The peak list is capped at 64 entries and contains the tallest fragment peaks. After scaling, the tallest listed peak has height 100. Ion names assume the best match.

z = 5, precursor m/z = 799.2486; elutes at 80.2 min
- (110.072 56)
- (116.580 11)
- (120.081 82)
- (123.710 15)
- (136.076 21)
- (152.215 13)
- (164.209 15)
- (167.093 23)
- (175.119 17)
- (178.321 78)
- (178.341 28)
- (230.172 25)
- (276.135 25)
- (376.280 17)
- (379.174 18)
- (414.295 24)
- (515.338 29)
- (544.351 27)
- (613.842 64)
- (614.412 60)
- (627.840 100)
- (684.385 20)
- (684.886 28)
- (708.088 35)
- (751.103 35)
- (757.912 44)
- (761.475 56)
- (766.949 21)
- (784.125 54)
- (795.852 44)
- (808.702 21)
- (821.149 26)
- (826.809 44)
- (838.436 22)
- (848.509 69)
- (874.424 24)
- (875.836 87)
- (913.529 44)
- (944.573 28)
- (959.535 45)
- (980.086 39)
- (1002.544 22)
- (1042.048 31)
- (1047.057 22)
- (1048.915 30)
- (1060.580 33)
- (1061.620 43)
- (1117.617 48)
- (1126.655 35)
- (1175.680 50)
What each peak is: 110.072 (Imm-H), 120.081 (Imm-F), 136.076 (Imm-Y), 175.119 (y1), 230.172 (cleaved tag), 276.135 (internal-FQ), 414.295 (b2), 515.338 (b3), 544.351 (y12+++), 614.412 (b4), 627.840 (b10++), 684.385 (b11++), 684.886 (b11++ iso1), 708.088 (y16+++), 751.103 (y17+++), 757.912 (b12++), 761.475 (b5), 784.125 (y18+++), 795.852 (prec-NH3^5), 826.809 (y19+++), 848.509 (b6), 875.836 (y20+++), 913.529 (y21+++), 944.573 (y14++), 980.086 (y15++), 1048.915 (y25+++), 1060.580 (b8), 1061.620 (y16++), 1117.617 (b9), 1175.680 (y18++)
Hits:
- (tmt)-AITVFSPDGHLFQVEYAQEAVK(tmt)K(tmt)GSTAVGVR	0.99
Modifications: a TMT 6/10/11-plex tag on the N-terminus, a TMT 6/10/11-plex tag on K22 and a TMT 6/10/11-plex tag on K23
Theoretical neutral mass: 3991.2140 Da
Backbone bonds with an ion: 17 of 30
From protein: Proteasome subunit alpha type-7 (PSMA7, O14818)
Protein's organism: Homo sapiens
Measured neutral mass: 3991.207 Da
Residues whose order the peaks leave open: A1-I2, P7-D8, Q18-E19, A20-V30

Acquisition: Material from Homo sapiens was analysed. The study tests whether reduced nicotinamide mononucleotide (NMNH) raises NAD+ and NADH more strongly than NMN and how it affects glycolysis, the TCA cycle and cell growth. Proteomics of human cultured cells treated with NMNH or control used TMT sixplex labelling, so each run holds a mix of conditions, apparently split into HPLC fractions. Experimental condition: material: cultured cells. For digestion, trypsin was used. Precursors were fragmented using HCD; instrument: Orbitrap Fusion Lumos.